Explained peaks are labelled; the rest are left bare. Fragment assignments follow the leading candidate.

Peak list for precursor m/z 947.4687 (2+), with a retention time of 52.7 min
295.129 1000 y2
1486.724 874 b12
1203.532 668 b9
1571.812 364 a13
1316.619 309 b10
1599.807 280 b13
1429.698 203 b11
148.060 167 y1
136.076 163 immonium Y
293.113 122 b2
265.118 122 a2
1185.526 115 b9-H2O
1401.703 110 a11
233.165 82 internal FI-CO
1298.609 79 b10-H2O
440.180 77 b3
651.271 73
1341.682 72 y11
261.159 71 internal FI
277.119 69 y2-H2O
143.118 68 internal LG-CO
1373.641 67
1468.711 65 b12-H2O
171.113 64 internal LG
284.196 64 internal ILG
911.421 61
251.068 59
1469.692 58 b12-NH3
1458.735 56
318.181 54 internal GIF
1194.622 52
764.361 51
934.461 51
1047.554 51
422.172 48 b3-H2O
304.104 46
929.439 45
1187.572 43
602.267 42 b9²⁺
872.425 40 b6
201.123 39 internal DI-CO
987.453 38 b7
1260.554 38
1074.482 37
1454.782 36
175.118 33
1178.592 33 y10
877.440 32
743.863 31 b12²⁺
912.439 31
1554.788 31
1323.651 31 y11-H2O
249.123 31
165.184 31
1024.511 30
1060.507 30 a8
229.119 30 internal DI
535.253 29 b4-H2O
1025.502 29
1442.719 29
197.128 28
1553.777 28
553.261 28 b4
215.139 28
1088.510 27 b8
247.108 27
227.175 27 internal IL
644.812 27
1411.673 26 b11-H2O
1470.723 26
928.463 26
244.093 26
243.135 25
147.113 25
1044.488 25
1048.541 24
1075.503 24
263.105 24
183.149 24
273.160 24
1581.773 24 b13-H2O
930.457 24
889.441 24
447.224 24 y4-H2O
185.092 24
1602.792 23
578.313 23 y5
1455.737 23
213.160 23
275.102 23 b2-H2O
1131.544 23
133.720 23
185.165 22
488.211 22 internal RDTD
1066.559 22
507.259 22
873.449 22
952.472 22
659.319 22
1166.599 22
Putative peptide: EYFIYRDTDILGIFE
Conf.: almost certain
Mods: none
Mass error: +1.7 ppm
Intensity explained: 77%
Bonds covered: 13 of 14
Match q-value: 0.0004
Source protein: 10 kDa heat shock protein, mitochondrial (PMEA_00014317, A0AAU9WYB0)
Residues: 91-105
Neutral mass: 1892.923 Da
Order not fixed by the main ion series: E1-Y2

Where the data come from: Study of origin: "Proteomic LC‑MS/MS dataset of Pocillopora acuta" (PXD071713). This sample is of Pocillopora acuta origin. Sample details: material: whole larvae (pool of 10); time: planula larva. The digesting enzyme was trypsin. Setup: Q Exactive HF, HCD.